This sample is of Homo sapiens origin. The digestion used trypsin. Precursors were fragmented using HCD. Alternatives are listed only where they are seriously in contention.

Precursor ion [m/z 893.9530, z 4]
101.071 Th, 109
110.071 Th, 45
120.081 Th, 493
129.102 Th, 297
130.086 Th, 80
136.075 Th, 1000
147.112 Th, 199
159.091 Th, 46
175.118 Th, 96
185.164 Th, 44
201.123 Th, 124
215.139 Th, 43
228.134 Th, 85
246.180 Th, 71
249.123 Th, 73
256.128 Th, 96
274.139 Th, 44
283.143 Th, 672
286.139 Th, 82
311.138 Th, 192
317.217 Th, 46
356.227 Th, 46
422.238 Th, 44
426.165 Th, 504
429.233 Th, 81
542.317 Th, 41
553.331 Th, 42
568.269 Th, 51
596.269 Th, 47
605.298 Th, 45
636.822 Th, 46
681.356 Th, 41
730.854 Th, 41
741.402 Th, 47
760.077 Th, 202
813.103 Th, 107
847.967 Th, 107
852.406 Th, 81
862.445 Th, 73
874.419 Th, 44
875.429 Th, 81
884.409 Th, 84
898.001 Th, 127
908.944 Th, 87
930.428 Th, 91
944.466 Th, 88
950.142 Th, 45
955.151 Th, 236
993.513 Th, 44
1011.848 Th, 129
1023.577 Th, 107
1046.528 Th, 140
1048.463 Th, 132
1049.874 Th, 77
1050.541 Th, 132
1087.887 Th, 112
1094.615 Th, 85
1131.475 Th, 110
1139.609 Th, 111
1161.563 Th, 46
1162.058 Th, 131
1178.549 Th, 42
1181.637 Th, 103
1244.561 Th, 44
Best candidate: YFDLGLPNRDQTDDQVTIDSALATQKYSVAVK isolated at M+1 - 85%
Backbone bonds with an ion: 11 of 31 | Residues the ladder does not order: Y1-F2, P7-V16, T17-L22, T24-V29
Annotation:
101.07: Q immonium
120.08: F immonium
129.10: y1-H2O
130.09: y1-NH3
136.08: Y immonium
147.11: y1
201.12: internal VT
215.14: internal TI
228.13: internal QV
246.18: y2
283.14: a2
286.14: internal DLG
311.14: b2
317.22: y3
426.17: b3
429.23: internal VTID
596.27: b5
847.97: y16++
930.43: b16-H2O++
955.15: y26+++
1011.85: y28+++
1023.58: y9
1087.89: y30+++
1094.62: y10